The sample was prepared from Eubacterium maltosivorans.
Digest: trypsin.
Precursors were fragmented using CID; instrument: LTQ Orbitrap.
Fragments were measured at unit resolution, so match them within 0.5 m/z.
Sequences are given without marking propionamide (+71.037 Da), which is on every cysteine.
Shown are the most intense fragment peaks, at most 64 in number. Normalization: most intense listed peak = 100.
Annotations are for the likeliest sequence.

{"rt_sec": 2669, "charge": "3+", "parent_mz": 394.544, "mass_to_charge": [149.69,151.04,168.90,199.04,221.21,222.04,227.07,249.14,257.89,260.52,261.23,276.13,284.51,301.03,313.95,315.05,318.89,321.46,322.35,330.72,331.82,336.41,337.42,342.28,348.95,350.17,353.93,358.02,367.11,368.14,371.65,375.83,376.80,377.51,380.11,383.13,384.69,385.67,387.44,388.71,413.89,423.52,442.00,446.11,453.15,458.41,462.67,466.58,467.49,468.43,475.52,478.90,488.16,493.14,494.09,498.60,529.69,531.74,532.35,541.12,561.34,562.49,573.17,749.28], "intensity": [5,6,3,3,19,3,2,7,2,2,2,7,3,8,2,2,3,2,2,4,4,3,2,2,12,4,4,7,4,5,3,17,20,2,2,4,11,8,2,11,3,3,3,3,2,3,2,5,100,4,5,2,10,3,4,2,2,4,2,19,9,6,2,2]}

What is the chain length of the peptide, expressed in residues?
Residues: 10.

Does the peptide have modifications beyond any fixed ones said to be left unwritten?
None.

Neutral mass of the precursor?
1180.610 Da. Working: subtract the proton mass 1.00728 from the m/z, then multiply by 3.

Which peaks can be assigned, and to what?
a2 221.21
b2 249.14
precursor-H2O³⁺ 388.71
y8²⁺ 467.49
y9²⁺ 541.12

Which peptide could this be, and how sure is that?
TFSPTEKFPK 85% / other 15%

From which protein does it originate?
Elongation factor P (efp, A0A4P9CCF5), residues 53 to 62.